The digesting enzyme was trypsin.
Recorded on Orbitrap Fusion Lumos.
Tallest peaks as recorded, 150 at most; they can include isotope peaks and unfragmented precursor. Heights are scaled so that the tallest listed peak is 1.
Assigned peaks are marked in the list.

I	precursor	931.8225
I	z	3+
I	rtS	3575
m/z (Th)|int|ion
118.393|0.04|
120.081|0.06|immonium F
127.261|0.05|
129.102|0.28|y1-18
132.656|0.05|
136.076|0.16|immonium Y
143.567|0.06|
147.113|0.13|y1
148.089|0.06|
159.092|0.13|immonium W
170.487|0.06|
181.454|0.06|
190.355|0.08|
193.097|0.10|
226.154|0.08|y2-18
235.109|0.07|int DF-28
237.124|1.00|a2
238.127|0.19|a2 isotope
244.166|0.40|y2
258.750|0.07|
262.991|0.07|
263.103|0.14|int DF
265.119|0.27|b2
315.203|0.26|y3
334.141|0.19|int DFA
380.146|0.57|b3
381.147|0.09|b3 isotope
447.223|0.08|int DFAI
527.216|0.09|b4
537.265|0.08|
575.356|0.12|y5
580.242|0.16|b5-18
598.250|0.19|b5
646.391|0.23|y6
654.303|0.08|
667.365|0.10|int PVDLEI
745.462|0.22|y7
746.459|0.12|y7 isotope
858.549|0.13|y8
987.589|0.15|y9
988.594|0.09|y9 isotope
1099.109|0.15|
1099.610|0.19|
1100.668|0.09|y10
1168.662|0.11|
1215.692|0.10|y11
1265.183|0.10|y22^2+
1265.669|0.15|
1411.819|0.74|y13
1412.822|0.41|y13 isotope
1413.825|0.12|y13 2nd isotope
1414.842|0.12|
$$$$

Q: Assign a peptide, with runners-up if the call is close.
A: TYDFAIQNDWKPVDLEIVAFIAPK
Certainty: very strong, 99%

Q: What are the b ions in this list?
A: b2, b3, b4 and b5.

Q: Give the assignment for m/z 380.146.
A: That's b3 at m/z 380.146, in other words the first 3 residues (TYD), charge 1+.